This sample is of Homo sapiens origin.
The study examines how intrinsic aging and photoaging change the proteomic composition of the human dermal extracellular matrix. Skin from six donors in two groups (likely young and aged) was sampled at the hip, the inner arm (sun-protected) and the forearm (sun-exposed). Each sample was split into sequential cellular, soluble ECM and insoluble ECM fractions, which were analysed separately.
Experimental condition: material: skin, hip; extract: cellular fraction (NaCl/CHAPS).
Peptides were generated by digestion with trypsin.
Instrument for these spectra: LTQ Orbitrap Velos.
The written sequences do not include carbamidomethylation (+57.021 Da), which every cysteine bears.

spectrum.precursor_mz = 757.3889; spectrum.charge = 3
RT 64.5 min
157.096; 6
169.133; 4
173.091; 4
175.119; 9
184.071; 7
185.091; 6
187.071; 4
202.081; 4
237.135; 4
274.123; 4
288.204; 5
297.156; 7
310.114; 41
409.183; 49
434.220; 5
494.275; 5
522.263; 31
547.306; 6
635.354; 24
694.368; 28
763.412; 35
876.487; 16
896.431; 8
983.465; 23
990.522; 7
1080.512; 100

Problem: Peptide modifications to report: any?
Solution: Modifications to report: none.

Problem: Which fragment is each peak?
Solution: 175.12 (y(1) +R); 434.22 (y(3) +CV); 547.31 (y(4) +L); 694.37 (y(5) +F); 896.43 (y(7) +SD); 983.47 (y(8) +S); 1080.51 (y(9) +P); 310.11 (b(3) +DGH); 409.18 (b(4) +V); 522.26 (b(5) +I); 635.35 (b(6) +L); 763.41 (b(7) +Q); 876.49 (b(8) +L); 990.52 (b(9) +N); 494.28 (a(5)); 157.10 (internal PS-CO); 184.07 (internal NS-H2O); 185.09 (internal PS); 202.08 (internal NS); 237.14 (internal HV); 274.12 (internal LC)

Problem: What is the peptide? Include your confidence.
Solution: DGHVILQLNSIPSSDFLCVR, probability 99%